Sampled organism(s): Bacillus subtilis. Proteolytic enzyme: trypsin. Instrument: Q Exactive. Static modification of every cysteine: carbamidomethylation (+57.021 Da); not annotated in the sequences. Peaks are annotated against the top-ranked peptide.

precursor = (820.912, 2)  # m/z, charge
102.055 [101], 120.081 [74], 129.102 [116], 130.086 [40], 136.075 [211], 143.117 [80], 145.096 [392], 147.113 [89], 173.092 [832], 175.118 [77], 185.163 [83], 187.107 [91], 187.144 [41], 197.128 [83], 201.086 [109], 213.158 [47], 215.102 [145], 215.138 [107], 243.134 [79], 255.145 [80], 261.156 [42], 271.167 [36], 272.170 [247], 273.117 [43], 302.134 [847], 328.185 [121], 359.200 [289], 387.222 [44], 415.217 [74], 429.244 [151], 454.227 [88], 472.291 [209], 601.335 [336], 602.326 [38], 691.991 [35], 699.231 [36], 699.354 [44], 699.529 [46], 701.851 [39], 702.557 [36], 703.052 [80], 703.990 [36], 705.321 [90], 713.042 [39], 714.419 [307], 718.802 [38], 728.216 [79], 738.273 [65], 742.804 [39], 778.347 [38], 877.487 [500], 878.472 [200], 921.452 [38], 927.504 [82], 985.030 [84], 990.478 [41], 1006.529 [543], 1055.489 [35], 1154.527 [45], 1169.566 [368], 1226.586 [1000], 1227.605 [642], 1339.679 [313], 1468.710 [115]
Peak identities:
imm. E 102.055
imm. Y 136.075
a2 145.096
b2 173.092
y1 175.118
int(AE) 201.086
int(EL-28) 215.138
int(EL) 243.134
y2-17 255.145
y2 272.170
b3 302.134
y3 359.200
a4 387.222
b4 415.217
b5-18 454.227
y4 472.291
y5 601.335
y6 714.419
y7 877.487
y8 1006.529
y9 1169.566
y10 1226.586
y11 1339.679
y12 1468.710
Possible peptides:
1. TAELGYEYIELSPR, probability 0.99
PTMs: none
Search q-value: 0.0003
Source protein: Protein IolH (iolH, P42418)
Organism: Bacillus subtilis
Measured neutral mass: 1639.809 Da
Stretches of unproven order: T1-A2